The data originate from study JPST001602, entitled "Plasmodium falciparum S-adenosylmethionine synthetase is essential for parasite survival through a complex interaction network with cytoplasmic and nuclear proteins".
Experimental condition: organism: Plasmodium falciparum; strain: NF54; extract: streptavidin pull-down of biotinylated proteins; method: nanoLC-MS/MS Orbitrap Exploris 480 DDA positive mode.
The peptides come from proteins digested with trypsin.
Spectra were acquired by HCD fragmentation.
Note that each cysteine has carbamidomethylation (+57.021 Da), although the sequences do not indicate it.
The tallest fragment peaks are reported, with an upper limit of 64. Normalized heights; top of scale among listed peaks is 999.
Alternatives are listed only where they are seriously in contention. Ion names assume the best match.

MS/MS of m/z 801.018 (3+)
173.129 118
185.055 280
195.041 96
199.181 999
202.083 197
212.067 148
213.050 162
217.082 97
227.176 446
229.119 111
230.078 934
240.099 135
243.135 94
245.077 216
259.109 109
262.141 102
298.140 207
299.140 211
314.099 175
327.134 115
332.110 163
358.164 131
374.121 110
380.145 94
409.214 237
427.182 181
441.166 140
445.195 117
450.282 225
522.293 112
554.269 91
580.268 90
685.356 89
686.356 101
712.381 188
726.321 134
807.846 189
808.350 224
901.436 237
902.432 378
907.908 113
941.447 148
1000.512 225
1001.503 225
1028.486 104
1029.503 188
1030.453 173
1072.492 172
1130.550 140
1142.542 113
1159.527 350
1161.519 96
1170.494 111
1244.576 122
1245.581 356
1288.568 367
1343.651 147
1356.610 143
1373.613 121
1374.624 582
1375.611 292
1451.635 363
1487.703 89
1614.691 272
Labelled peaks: a2 202.083 | b2-H2O 212.067 | b2-NH3 213.050 | b2 230.078 | DES-H2O internal 314.099 | DES internal 332.110 | LDE internal 358.164 | YES internal 380.145 | b4-NH3 441.166 | LDES internal 445.195 | y3 450.282 | y9(2+) 580.268 | y5 712.381 | y11(2+) 726.321 | y12(2+) 807.846 | y12(2+) 13C 808.350 | y14(2+) 907.908 | y7 941.447 | y8 1072.492 | y9 1159.527 | y10 1288.568 | y11 1451.635 | y12 1614.691
Peptide: DNLDESIYYESMNDFDKFR (prob. 0.99)
Mods: none
Formula: C105H149N25O38S
Monoisotopic mass: 2400.0216 Da
Share of listed intensity explained: 39%
Bond coverage: 10 of 18
Order taken from the database: D1-N2, L3-E5, S6-I7, N13-D14, F15-D16, K17-R19
Likely also present: LLEDEVSEYIFDK (2+, m/z 800.40): b2 227.176 | y2 262.141 | y4 522.293 | y5 685.356 | y7 901.436 | y10 1244.576 | y11 1373.613